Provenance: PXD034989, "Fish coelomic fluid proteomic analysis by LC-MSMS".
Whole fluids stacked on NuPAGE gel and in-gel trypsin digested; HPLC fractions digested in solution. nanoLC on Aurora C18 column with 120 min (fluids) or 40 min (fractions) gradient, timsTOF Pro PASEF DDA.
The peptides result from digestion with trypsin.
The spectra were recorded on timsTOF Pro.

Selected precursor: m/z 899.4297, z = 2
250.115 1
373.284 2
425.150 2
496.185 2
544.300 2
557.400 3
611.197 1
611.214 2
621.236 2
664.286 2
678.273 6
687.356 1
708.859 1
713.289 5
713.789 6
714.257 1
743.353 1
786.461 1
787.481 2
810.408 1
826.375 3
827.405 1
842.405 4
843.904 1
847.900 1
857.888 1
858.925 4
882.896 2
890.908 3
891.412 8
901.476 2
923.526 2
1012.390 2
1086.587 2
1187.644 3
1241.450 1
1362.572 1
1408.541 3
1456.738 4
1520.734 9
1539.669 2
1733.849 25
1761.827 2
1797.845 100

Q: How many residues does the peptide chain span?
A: It contains 15 residues.

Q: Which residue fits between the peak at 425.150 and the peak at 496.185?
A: Between the peaks lies a gap of 71.035, matching alanine (A), for which the residue mass is 71.037.

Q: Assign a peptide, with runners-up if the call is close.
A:
1) NYM[Oxidation]ADTYHNDIALIK, probability 99%

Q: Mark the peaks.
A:
mz,ion
250.115,a2
373.284,y3
425.150,b3
496.185,b4
557.400,y5
611.214,b5
621.236,b10++
687.356,y12++
713.289,b12++
713.789,b12++ isotope
786.461,y7
810.408,y14-CH4SO++
826.375,b14++
842.405,y14++
890.908,precursor-NH3++
923.526,y8
1012.390,b8
1086.587,y9
1187.644,y10
1241.450,b10
1408.541,b12-NH3
1456.738,y13-CH4SO
1520.734,y13
1797.845,precursor

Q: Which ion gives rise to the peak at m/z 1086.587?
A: The peak at m/z 1086.587 belongs to y9, i.e. the last 9 residues (YHNDIALIK), charge 1+.

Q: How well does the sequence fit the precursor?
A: Theoretical m/z 899.4274; mass error +2.5 ppm.

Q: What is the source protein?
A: coagulation factor Xa (f10, A0A6P6NQU5, Carassius auratus), residues 324 to 338; the same sequence is also encoded elsewhere (other genes: 4).

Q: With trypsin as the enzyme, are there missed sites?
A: No, none.